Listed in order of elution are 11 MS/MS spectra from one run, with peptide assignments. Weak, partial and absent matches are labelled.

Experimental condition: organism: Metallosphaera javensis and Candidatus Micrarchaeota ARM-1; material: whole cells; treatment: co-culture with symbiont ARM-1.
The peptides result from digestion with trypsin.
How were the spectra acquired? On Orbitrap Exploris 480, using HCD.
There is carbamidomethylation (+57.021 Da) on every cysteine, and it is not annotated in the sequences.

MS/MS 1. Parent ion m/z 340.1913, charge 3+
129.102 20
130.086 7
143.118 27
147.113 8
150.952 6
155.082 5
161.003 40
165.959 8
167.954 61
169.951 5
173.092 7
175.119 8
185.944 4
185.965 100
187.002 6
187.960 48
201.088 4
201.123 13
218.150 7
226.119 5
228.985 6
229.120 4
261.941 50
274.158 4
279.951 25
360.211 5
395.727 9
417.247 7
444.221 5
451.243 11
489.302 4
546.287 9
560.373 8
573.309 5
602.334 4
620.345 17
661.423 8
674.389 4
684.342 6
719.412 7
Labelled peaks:
147.113  y1
218.150  y2
489.302  y4
620.345  y5
719.412  y6
360.211  y6²⁺
395.727  y7²⁺
229.120  b2
129.102  y1-H2O
130.086  y1-NH3
602.334  y5-H2O
451.243  y8-H2O²⁺
201.123  a2
Potential peptides:
* VEAVMK[+14.0157]EAK: favoured, 65%
* VEAVMKE[+14.0157]AK: outside chance, 20%
Too few site-determining ions to place the modification firmly.

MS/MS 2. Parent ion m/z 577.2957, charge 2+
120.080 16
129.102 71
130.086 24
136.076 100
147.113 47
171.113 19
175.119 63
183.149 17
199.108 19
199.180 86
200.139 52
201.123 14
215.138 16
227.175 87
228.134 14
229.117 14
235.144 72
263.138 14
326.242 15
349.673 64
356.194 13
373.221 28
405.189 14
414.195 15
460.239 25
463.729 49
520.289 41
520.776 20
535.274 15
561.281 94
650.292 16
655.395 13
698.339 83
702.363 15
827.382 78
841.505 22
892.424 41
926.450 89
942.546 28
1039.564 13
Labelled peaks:
147.113  y1
460.239  y4
702.363  y6
926.450  y8
463.729  y8²⁺
228.134  b2
129.102  y1-H2O
130.086  y1-NH3
200.139  a2
Potential peptides:
* NISHLEPTDK: favoured, 70%

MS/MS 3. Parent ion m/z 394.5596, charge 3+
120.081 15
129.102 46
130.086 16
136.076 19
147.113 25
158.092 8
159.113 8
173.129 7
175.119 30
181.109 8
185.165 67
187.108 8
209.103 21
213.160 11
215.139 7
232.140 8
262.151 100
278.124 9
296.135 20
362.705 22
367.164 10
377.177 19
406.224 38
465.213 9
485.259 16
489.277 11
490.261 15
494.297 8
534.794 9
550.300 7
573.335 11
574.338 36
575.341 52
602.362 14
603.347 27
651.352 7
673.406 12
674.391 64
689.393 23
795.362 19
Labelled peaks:
175.119  y1
262.151  y2
377.177  y3
490.261  y4
603.347  y5
406.224  y7²⁺
485.259  y9²⁺
534.794  y10²⁺
213.160  b2
158.092  y1-NH3
185.165  a2
159.113  int VS-CO
181.109  int AH-CO
187.108  int VS
209.103  int AH
278.124  int SAH-H2O
296.135  int SAH
Potential peptides:
* IVSAHALLN[+0.9840]SR: secure, 99%

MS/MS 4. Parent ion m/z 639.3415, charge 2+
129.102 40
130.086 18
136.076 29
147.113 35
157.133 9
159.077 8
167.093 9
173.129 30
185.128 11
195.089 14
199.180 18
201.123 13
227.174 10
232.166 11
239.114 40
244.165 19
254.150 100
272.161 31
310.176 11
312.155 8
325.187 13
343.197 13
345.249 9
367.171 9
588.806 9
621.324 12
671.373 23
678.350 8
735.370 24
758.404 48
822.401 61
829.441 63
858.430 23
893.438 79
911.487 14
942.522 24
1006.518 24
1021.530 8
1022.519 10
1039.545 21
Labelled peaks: no ion series assigned
Potential peptides: no confident match

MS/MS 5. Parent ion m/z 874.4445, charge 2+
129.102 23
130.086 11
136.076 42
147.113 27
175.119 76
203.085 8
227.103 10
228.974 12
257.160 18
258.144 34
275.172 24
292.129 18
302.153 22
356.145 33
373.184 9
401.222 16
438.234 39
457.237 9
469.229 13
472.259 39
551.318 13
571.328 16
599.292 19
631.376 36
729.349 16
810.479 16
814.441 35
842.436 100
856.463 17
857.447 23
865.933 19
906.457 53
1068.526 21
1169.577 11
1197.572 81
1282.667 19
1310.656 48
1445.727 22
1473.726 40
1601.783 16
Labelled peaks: no ion series assigned
Potential peptides: no reliable match

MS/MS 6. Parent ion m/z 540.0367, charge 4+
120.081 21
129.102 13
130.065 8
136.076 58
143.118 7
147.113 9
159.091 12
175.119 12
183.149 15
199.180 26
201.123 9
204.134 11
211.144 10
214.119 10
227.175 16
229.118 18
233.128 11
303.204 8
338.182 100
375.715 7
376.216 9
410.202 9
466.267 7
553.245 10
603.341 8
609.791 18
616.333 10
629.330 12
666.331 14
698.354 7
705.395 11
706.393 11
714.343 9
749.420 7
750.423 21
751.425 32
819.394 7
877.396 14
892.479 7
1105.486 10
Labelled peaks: no ion series assigned
Potential peptides: no peptide assigned

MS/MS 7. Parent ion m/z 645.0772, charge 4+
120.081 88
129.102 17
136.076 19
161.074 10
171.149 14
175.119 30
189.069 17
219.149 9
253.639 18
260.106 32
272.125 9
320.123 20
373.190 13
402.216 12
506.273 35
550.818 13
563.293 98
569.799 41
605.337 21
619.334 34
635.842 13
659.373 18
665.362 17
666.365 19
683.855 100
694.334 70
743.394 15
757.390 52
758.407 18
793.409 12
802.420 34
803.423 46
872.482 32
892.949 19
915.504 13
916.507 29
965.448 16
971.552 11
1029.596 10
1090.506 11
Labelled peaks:
175.119  y1
506.273  y4
253.639  y4²⁺
563.293  y5
694.334  y6
793.409  y7
965.448  y9
569.799  b9²⁺
619.334  b10²⁺
683.855  b11²⁺
757.390  b12²⁺
892.949  b15²⁺
161.074  int MG-CO
189.069  int MG
272.125  int VGD
120.081  imm F
136.076  imm Y
Potential peptides:
* LLQK[+14.0157]HLDM[+15.9949]EVEFVGDVMGPYAR: outside chance, 20%
* LLQKHLD[+14.0157]M[+15.9949]EVEFVGDVMGPYAR: outside chance, 10%
* LLQKHLDM[+15.9949]E[+14.0157]VEFVGDVMGPYAR: outside chance, 5%
Too few site-determining ions to place the modification firmly.

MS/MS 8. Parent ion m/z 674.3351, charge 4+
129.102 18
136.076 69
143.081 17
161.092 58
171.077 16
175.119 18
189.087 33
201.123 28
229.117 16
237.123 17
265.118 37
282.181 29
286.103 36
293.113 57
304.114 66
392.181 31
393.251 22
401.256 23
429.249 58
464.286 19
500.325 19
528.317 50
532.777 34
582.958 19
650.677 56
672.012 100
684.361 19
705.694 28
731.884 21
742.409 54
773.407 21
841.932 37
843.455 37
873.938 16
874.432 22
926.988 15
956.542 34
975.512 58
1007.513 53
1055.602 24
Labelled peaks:
175.119  y1
532.777  y9²⁺
731.884  y13²⁺
873.938  y15²⁺
582.958  y15³⁺
1007.513  y18²⁺
672.012  y18³⁺
705.694  y19³⁺
189.087  b2
304.114  b3
841.932  y15-CH4SO²⁺
975.512  y18-CH4SO²⁺
171.077  b2-H2O
286.103  b3-H2O
161.092  a2
201.123  int DL-CO
229.117  int DL
237.123  int YT-CO
265.118  int YT
392.181  int DLY
136.076  imm Y
874.432  y15²⁺ M+1
Potential peptides:
* TSDLYTPGIHM[+15.9949]AVLDLDKET[+27.9949]GFAR: outside chance, 25%
* TSDLYTP[+15.9949]GIHMAVLDLDKET[+27.9949]GFAR: outside chance, 5%
Too few site-determining ions to place the modification firmly.

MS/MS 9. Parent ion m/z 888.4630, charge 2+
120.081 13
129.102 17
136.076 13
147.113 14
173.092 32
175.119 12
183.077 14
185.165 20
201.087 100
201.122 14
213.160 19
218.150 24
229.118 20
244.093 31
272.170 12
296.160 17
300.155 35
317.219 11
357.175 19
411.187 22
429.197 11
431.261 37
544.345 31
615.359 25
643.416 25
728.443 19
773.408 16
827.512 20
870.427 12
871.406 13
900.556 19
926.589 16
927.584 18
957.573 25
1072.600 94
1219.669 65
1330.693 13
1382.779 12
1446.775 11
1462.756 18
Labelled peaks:
147.113  y1
218.150  y2
317.219  y3
431.261  y4
544.345  y5
643.416  y6
900.556  y9
957.573  y10
1072.600  y11
1219.669  y12
1462.756  y14
201.087  b2
429.197  b4
129.102  y1-H2O
201.122  y2-NH3
1330.693  y13-NH3
183.077  b2-H2O
296.160  b3-H2O
411.187  b4-H2O
173.092  a2
185.165  int VI-CO
213.160  int VI
229.118  int LD
244.093  int DQ
300.155  int ALD
357.175  int LDQ
120.081  imm F
Potential peptides:
* EALDQFS[+27.9949]GGTVVINVAK: probable, 90%

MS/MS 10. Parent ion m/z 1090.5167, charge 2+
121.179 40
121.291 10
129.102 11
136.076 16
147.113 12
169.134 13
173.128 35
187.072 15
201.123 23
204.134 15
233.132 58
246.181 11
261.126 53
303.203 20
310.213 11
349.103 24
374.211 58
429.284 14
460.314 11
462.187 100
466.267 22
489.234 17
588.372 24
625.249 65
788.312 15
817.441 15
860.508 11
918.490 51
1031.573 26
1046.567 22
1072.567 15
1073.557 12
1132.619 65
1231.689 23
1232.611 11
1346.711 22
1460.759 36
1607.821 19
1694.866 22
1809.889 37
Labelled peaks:
1232.611  y11
201.123  b2
173.128  a2
Potential peptides:
* SIADPTSEFSQDKLVEIGED: uncertain, 45%

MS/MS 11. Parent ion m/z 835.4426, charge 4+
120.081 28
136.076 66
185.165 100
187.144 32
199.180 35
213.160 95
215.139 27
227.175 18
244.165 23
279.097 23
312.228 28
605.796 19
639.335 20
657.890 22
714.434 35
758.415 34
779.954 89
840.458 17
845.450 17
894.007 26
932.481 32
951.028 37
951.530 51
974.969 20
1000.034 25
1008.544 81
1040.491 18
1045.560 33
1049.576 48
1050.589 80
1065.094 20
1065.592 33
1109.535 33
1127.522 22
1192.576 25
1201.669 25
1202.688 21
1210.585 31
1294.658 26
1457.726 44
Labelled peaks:
639.335  y5
1049.576  y9
1045.560  y17²⁺
227.175  b2
199.180  a2
136.076  imm Y
1050.589  y9 M+1
Potential peptides:
* ILIDYARN[+0.9840]SSLQHRLVYDEPISIDYLTK at M+2: uncertain, 50%
* ILIDYARNSSLQ[+0.9840]HRLVYDEPISIDYLTK at M+2: outside chance, 5%